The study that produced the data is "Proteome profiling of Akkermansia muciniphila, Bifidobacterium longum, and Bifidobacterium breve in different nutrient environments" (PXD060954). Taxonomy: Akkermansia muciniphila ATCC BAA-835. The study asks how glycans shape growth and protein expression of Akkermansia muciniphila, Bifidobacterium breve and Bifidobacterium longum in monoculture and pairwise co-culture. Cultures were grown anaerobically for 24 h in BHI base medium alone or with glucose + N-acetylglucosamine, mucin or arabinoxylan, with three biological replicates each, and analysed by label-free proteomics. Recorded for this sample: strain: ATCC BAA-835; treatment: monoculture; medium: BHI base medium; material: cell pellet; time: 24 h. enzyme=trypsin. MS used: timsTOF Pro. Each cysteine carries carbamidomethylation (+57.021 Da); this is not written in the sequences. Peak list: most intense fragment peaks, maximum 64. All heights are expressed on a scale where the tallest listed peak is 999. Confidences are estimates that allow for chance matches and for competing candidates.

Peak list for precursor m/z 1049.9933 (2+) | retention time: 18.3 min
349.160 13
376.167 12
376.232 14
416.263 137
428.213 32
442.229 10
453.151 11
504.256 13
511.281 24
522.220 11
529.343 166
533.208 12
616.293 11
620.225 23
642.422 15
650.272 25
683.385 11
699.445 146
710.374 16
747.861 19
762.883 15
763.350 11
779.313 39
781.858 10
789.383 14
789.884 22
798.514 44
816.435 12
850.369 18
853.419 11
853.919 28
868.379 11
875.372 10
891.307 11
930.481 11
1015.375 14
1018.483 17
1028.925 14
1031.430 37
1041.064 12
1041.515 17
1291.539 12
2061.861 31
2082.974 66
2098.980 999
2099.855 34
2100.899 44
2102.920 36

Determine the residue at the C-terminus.
Arginine (R)

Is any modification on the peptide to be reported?
Yes. Mods: oxidation on M8.

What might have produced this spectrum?
1. EYTQQESM[Oxidation]QCVGILQLR [99%]

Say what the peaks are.
2098.98 [prec], 529.34 [y4], 699.45 [y6], 416.26 [y3], 798.51 [y7], 779.31 [b6], 650.27 [b5], 789.88 [y13(2+) iso1], 642.42 [y5], 789.38 [y13(2+)], 522.22 [b4], 853.42 [y14(2+)]

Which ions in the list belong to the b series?
b4, b5 and b6.